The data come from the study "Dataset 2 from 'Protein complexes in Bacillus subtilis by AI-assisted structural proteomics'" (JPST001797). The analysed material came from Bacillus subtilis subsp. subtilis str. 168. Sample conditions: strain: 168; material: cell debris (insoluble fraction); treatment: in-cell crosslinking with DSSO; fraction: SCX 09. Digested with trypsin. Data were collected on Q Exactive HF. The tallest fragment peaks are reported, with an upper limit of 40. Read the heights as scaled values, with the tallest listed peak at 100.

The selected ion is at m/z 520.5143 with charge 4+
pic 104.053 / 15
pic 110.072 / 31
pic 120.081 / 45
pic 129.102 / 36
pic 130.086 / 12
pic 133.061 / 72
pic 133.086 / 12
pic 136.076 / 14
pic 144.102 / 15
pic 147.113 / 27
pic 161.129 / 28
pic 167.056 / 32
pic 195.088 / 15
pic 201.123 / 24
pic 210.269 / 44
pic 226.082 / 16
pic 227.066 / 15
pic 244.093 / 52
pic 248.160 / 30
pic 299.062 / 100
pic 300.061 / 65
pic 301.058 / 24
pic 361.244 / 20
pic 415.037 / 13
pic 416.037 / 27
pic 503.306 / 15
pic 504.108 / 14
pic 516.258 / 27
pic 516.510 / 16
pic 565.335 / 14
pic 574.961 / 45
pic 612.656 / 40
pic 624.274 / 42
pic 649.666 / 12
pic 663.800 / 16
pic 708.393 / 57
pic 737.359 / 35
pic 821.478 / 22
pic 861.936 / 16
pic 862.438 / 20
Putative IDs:
1. DQLSAFHYHMLDFLLTK (90%)
Theoretical neutral mass: 2078.0295 Da
Precursor error: -0.7 ppm
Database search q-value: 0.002
Protein match: Uncharacterized protein YtrP (ytrP, O34325)
Residues: 7-23
Species: Bacillus subtilis
Neutral mass: 2078.028 Da
Assigned peaks:
ion	m/z
imm(M)	104.053
imm(H)	110.072
imm(F)	120.081
y1-H2O	129.102
y1-NH3	130.086
imm(Y)	136.076
y1	147.113
b2-H2O	226.082
b2-NH3	227.066
b2	244.093
y2	248.160
y3	361.244
precursor-NH3⁴⁺	516.258
precursor-NH3⁴⁺+i	516.510
y14³⁺	574.961
y15³⁺	612.656
b11-NH3²⁺	663.800
y14²⁺	861.936
y14²⁺+i	862.438